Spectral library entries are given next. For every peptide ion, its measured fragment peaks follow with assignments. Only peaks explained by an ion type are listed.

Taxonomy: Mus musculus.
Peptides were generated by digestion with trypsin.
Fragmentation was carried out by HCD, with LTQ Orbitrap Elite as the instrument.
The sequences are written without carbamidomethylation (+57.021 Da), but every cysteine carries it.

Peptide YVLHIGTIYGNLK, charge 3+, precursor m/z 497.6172
(136.076, 100) immonium Y
(235.144, 38) a2
(263.138, 9) b2
(297.666, 8) y5 2+
(364.234, 9) LHI internal
(431.261, 27) y4
(550.300, 8) b10-H2O 2+
(558.314, 18) y10 2+
(594.324, 52) y5
(614.855, 26) y11 2+
(664.389, 10) y12 2+
(707.407, 8) y6
(766.424, 15) b7-H2O
(784.432, 18) b7
(865.476, 22) y8
(978.553, 17) y9
Certainty: 0.99

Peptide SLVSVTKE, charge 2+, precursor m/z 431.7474
(148.060, 4) y1
(173.128, 100) a2
(187.107, 8) VS internal
(201.123, 64) b2
(230.150, 23) TK internal
(276.156, 14) y2
(300.192, 6) b3
(331.691, 4) y6 2+
(369.212, 6) b4-H2O
(377.204, 15) y3
(387.226, 5) b4
(476.273, 9) y4
(563.306, 44) y5
(662.375, 46) y6
Certainty: 0.99